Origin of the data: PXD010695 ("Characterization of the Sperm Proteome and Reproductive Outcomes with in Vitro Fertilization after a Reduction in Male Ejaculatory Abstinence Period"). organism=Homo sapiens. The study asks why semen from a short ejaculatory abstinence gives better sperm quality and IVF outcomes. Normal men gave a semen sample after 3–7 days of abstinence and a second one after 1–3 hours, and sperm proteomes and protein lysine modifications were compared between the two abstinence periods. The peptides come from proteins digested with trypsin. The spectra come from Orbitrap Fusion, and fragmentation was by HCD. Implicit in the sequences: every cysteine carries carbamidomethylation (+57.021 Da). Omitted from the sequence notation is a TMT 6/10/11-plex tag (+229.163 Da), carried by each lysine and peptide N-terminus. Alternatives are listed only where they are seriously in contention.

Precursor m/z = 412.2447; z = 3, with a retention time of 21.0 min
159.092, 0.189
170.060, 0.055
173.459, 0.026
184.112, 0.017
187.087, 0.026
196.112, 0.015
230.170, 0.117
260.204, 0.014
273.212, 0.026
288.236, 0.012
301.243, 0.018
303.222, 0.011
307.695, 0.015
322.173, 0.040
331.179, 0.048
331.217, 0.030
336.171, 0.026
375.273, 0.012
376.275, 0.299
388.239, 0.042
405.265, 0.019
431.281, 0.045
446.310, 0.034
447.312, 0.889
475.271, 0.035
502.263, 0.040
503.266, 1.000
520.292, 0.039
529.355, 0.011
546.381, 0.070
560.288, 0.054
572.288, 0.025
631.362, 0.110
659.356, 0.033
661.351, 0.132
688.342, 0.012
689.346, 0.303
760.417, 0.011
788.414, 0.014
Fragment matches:
159.092	W immonium
230.170	intact tag
303.222	a1
331.217	b1
376.275	y1
388.239	b2
447.312	y2
475.271	a3
503.266	b3
529.355	y3-17
546.381	y3
661.351	a4
689.346	b4
760.417	a5
788.414	b5
Best candidate: TGDWVAK - 99%
Modified residues: only the fixed ones
Elemental formula: C51[13C]8H93N11[15N]2O15
Theoretical neutral mass: 1233.7123 Da
Explained intensity: 81%
Protein match: Isoaspartyl peptidase/L-asparaginase (ASRGL1, Q7L266)
Location: 271-277
Order taken from the database: none